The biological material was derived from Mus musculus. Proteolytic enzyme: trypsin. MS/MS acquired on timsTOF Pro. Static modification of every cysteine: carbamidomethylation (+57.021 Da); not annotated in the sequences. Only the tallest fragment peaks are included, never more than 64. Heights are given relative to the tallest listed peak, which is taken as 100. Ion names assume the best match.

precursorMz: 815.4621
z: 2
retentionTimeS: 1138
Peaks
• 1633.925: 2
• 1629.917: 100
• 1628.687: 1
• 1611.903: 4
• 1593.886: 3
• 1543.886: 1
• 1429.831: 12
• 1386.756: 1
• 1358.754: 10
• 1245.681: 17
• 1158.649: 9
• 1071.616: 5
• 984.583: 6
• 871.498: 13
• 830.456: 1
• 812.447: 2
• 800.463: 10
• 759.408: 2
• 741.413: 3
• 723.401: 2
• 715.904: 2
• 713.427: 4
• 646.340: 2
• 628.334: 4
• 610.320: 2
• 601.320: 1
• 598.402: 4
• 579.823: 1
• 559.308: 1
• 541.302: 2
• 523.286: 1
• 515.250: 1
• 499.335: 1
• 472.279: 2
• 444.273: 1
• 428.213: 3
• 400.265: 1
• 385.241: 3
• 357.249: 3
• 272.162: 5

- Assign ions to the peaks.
  400.27 y3 +RPK, 499.34 y4 +V, 598.40 y5 +V, 713.43 y6 +D, 800.46 y7 +S, 871.50 y8 +A, 984.58 y9 +L, 1071.62 y10 +S, 1158.65 y11 +S, 579.82 y11(2+), 1245.68 y12 +S, 1358.75 y13 +I, 272.16 b3 +SLA, 385.24 b4 +I, 472.28 b5 +S, 559.31 b6 +S, 646.34 b7 +S, 830.46 b9 +LA, 1386.76 b14, 541.30 b6-H2O, 628.33 b7-H2O, 741.41 b8-H2O, 812.45 b9-H2O, 357.25 a4, 1629.92 parent

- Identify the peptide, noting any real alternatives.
  SLAISSSLASDVVRPK [0.99]

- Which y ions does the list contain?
  y3, y4, y5, y6, y7, y8, y9, y10, y11, y12 and y13.

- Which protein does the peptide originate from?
  Muscular LMNA-interacting protein (Mlip, Q5FW52), residues 157 to 172.

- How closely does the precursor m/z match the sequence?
  Taking 815.4621 as the calculated m/z, the error equals -0.1 ppm.

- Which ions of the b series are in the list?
  b3, b4, b5, b6, b7, b9 and b14.